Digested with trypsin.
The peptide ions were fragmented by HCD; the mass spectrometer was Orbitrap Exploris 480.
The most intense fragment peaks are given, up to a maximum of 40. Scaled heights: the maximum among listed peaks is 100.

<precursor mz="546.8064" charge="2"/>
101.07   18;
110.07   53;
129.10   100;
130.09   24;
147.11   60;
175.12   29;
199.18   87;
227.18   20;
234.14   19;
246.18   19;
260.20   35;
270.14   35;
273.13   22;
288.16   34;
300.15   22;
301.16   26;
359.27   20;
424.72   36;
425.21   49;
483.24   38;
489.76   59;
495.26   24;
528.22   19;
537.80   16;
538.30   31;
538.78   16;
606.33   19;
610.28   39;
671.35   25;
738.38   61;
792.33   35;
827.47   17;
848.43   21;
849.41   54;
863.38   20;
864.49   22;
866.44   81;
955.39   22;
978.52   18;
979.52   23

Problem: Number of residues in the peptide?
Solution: 9 residues.

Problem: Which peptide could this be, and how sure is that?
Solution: IIQKDANYK
Assignment confidence: confident, 99%
Close rivals: none

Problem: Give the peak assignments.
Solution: y1 = 147.11, y4 = 495.26, y5 = 610.28, y6 = 738.38, y7 = 866.44, y8 = 979.52, b2 = 227.18, y1-H2O = 129.10, y1-NH3 = 130.09, y7-H2O = 848.43, y7-NH3 = 849.41, y7-H2O++ = 424.72, y7-NH3++ = 425.21, a2 = 199.18, prec-H2O++ = 537.80, prec-NH3++ = 538.30, immonium Q = 101.07

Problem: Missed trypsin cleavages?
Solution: 1 left uncut: after K4.

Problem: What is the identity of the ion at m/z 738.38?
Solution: The ion observed at m/z 738.38 is y6. It represents the last 6 residues (KDANYK), charge 1+.